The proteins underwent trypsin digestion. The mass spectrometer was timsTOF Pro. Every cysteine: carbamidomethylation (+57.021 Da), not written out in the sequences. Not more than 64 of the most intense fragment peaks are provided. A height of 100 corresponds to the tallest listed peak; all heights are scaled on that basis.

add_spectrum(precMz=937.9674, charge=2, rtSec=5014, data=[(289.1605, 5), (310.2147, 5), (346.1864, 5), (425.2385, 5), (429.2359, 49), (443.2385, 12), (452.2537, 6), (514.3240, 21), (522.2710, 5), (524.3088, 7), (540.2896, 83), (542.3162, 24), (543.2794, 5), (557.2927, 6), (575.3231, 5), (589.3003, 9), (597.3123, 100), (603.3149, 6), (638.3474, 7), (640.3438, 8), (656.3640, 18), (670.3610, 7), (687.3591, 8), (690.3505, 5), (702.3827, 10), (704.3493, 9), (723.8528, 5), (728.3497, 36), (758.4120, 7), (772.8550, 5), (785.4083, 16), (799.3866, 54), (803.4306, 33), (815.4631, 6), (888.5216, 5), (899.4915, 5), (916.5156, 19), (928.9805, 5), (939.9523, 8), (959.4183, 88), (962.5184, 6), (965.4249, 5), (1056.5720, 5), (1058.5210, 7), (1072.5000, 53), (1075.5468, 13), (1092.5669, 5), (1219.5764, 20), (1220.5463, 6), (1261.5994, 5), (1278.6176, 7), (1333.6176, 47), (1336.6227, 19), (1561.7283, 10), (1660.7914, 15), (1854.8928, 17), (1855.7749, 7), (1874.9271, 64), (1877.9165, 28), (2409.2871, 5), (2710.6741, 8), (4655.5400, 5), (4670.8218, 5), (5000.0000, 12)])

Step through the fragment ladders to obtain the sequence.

Since the precursor at m/z 937.9674 has charge 2+, its neutral mass is 1873.920 Da.

y ladder, starting at 19.018 for water plus a proton, read from the C-terminus:
y? 289.1605: +270.1427 = a gap, perhaps N + R
y? 346.1864: +57.0259 = G
y? 443.2385: +97.0521 = P
y? 540.2896: +97.0511 = P
y? 597.3123: +57.0227 = G
y? 728.3497: +131.0374 = M
y? 799.3866: +71.0369 = A
y? 959.4183: +160.0317 = C(+57.02)
y? 1072.5000: +113.0817 = L/I
y? 1219.5764: +147.0764 = F
y? 1333.6176: +114.0412 = N
y? 1561.7283: +228.1107 = a gap, perhaps D + L/I, or E + V, or M + P
y? 1660.7914: +99.0631 = V
Gap between the last y ion and the whole peptide (MH+): 214.14 = a gap, perhaps L/I + T

b series, reading in from the N-terminus, initial value a proton (1.007):
b? 429.2359: +428.2286 = a stretch that the mass alone does not identify
b? 542.3162: +113.0803 = L/I
b? 656.3640: +114.0478 = N
b? 803.4306: +147.0666 = F
b? 916.5156: +113.0850 = L/I
b? 1278.6176: +362.1020 = a stretch that the mass alone does not identify

From b 429.2359, y 1561.7283 and the neutral mass: 115.03 = D

These steps get as far as [gap 214.14]VDLNFLCAMGPPG[gap 270.1427], leaving the gaps open. L is written for L/I.

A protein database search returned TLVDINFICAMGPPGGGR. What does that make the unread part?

TL weighs 214.132, for the gap of 214.14.
GGR weighs 270.144, for the gap of 270.1427.
The peptide's calculated mass is 1873.918 Da.

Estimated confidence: 99%
Marked peaks: 289.16 [y3+]; 346.19 [y4+]; 443.24 [y5+]; 540.29 [y6+]; 597.31 [y7+]; 728.35 [y8+]; 799.39 [y9+]; 959.42 [y10+]; 1072.50 [y11+]; 1219.58 [y12+]; 1333.62 [y13+]; 723.85 [y14++]; 1561.73 [y15+]; 1660.79 [y16+]; 429.24 [b4+]; 542.32 [b5+]; 656.36 [b6+]; 803.43 [b7+]; 916.52 [b8+]; 1278.62 [b11+]; 772.86 [y15-NH3++]; 524.31 [b5-H2O+]; 638.35 [b6-H2O+]; 785.41 [b7-H2O+]; 899.49 [b8-NH3+]; 1058.52 [b9-H2O+]; 1261.60 [b11-NH3+]; 514.32 [a5+]; 888.52 [a8+]; 1874.93 [precursor+]